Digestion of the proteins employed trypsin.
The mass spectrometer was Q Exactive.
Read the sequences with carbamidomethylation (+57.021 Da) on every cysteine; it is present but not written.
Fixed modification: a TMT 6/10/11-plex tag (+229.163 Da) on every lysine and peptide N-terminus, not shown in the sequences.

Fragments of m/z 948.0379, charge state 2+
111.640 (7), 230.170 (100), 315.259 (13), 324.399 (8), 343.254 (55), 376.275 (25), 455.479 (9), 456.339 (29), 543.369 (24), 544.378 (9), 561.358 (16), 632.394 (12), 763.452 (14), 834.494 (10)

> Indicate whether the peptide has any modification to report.
No, none to report.

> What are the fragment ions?
whole tag at 230.170; a1 at 315.259; b1 at 343.254; y1 at 376.275; b2 at 456.339; b3 at 543.369; y3 at 561.358; y4 at 632.394; b5 at 763.452; b6 at 834.494

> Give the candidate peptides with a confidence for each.
  LISYGAANMLAGQK | 0.99

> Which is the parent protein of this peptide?
Synaptic vesicle membrane protein VAT-1 homolog (vat1, Q8JFV8), residues 304 to 317.

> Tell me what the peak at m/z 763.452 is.
m/z 763.452, ion b5, the first 5 residues (LISYG), charge 1+.

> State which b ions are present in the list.
b1, b2, b3, b5 and b6.

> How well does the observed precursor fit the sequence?
Calculated m/z 948.0449 implies an error of -7.4 ppm.